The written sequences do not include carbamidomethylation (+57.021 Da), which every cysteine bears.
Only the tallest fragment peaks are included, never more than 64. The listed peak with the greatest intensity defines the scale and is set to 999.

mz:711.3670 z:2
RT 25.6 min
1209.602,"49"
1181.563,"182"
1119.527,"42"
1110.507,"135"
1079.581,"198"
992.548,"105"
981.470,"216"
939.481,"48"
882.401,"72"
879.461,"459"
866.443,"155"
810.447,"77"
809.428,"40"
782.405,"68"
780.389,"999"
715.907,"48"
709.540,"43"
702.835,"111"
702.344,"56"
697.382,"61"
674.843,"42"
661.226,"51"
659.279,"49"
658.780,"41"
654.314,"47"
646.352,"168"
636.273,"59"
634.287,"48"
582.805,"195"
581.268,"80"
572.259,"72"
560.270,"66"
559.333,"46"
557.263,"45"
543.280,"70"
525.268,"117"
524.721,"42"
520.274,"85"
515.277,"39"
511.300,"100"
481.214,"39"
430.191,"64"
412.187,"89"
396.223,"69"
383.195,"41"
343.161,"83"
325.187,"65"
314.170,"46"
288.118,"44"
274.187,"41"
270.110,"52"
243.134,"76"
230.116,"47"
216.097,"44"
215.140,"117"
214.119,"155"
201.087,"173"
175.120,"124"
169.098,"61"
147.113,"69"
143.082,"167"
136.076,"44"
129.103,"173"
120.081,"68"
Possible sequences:
* AAAESIVPYSSGAAK | high, 99%
Modifications: none
Elemental formula: C62H100N16O22
Calculated monoisotopic mass: 1420.7198 Da
Mass error: -0.3 ppm
Neutral mass: 1420.719 Da
Residues whose order the peaks leave open: P8-Y9, S10-A14
Marked peaks: 780.39 = y8+, 879.46 = y9+, 1079.58 = y11+, 201.09 = internal AE, 129.10 = y1-H2O+, 143.08 = b2+, 214.12 = b3+, 525.27 = b6-H2O+, 992.55 = y10+, 412.19 = b5-H2O+, 520.27 = y6+, 343.16 = b4+, 543.28 = b6+, 147.11 = y1+, 430.19 = b5+, 270.11 = internal AES-H2O, 136.08 = immonium Y, 216.10 = internal SGA, 288.12 = internal AES

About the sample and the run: The proteins were cleaved with trypsin. Peptides were fragmented with HCD and the spectra were recorded on LTQ Orbitrap Elite.